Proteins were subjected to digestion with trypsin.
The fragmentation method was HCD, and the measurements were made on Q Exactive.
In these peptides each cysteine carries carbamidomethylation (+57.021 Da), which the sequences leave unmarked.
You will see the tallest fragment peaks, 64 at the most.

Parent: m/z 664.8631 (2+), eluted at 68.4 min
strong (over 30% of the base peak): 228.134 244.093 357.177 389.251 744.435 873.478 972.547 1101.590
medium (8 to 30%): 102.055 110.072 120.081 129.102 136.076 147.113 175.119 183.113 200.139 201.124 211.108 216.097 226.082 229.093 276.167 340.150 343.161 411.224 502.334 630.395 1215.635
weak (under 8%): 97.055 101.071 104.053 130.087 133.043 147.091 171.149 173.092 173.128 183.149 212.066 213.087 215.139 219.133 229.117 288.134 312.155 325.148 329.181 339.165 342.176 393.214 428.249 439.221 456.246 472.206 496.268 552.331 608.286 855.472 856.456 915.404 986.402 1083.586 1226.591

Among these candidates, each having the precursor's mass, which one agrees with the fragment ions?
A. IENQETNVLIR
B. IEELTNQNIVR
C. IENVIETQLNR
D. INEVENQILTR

The answer is D.

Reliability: near certain
Identified fragments:
- 175.12: y1
- 276.17: y2
- 389.25: y3
- 502.33: y4
- 630.40: y5
- 744.44: y6
- 873.48: y7
- 972.55: y8
- 1101.59: y9
- 1215.64: y10
- 228.13: b2
- 357.18: b3
- 456.25: b4
- 855.47: y7-H2O
- 856.46: y7-NH3
- 1083.59: y9-H2O
- 211.11: b2-NH3
- 339.17: b3-H2O
- 340.15: b3-NH3
- 439.22: b4-NH3
- 200.14: a2
- 329.18: a3
- 428.25: a4
- 201.12: internal EV-CO
- 215.14: internal LT
- 216.10: internal NE-CO
- 226.08: internal NE-H2O
- 229.12: internal EV
- 244.09: internal NE
- 325.15: internal NEV-H2O
- 343.16: internal NEV
- 472.21: internal NEVE
- 101.07: immonium Q
- 102.06: immonium E